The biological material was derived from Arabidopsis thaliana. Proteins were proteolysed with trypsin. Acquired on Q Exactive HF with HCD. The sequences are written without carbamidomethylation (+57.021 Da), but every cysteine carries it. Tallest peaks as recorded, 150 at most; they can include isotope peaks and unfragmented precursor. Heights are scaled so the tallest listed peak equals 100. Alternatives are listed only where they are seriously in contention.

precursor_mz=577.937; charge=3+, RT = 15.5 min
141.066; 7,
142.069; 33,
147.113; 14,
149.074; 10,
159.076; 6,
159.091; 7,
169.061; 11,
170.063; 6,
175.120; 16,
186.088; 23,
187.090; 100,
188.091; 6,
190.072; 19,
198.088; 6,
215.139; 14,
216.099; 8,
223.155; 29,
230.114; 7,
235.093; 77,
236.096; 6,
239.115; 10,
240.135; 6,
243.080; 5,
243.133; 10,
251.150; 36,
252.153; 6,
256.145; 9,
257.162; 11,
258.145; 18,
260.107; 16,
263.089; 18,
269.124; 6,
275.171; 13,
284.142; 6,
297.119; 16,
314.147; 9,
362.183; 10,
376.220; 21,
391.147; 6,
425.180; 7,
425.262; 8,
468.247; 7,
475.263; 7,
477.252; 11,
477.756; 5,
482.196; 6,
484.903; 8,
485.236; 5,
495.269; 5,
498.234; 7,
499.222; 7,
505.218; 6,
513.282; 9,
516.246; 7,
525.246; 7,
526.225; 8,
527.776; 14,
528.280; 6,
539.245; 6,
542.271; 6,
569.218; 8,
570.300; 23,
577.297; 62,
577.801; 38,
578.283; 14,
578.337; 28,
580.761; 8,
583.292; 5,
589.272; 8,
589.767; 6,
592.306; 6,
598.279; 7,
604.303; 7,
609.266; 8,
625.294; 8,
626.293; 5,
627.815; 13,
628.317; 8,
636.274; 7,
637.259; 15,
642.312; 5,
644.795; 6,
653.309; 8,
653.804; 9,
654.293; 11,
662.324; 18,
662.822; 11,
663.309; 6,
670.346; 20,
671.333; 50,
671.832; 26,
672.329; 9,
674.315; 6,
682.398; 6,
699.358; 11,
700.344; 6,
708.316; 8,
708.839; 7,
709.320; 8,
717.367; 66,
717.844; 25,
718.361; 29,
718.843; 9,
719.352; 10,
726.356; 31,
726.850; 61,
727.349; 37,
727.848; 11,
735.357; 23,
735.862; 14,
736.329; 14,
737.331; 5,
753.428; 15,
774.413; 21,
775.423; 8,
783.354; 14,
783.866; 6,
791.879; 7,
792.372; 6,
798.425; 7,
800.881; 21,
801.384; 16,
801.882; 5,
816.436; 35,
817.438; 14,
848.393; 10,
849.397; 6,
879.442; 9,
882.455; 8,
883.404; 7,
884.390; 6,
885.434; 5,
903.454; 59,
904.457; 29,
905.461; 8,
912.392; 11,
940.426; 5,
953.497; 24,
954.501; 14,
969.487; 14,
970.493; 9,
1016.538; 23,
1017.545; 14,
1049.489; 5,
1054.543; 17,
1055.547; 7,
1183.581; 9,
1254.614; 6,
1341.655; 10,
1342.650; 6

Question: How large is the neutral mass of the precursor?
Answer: The m/z less the proton mass (1.00728), all multiplied by 3, is 1730.789 Da.

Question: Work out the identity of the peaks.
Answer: y1 +K = 147.113 | y2 +Q = 275.171 | y3 +T = 376.220 | y4 +H = 513.282 | y5 +G = 570.300 | y6 +F = 717.367 | y7 +V = 816.436 | y8 +H = 953.497 | y8^2 = 477.252 | y9 +T = 1054.543 | y9^2 = 527.776 | y10 +E = 1183.581 | y11 +A = 1254.614 | y11^2 = 627.815 | y12 +S = 1341.655 | y12^2 = 671.333 | y13^2 +Q = 735.357 | y14^2 +M = 800.881 | b2 +MM = 263.089 | b3 +Q = 391.147 | y2-H2O = 257.162 | y2-NH3 = 258.145 | y4-H2O = 495.269 | y6-H2O = 699.358 | y6-NH3 = 700.344 | y7-H2O = 798.425 | y8-H2O^2 = 468.247 | y10-H2O^2 = 583.292 | y12-H2O^2 = 662.324 | y13-H2O^2 = 726.356 | y13-NH3^2 = 726.850 | y14-H2O^2 = 791.879 | a2 = 235.093 | int. SA-H2O = 141.066 | int. SA = 159.076 | int. QS-H2O = 198.088 | int. QS = 216.099 | int. TQ = 230.114 | int. TH = 239.115 | int. MQ = 260.107 | a2 iso1 = 236.096 | y8^2 iso1 = 477.756 | y9^2 iso1 = 528.280 | y11^2 iso1 = 628.317 | y12-H2O^2 iso1 = 662.822 | y12^2 iso1 = 671.832 | y12^2 iso2 = 672.329 | y13-NH3^2 iso1 = 727.349 | y13-NH3^2 iso2 = 727.848 | y13^2 iso1 = 735.862 | y14^2 iso1 = 801.384 | y14^2 iso2 = 801.882 | y7 iso1 = 817.438 | y8 iso1 = 954.501 | y9 iso1 = 1055.547 | y12 iso1 = 1342.650

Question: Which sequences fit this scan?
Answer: MMQSAETHVFGHTQK 0.99

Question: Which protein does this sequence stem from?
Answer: Late embryogenesis abundant protein 32 (ECP31, Q9LJ95), residues 37 to 51 (not unique: other genes encoding it, 2).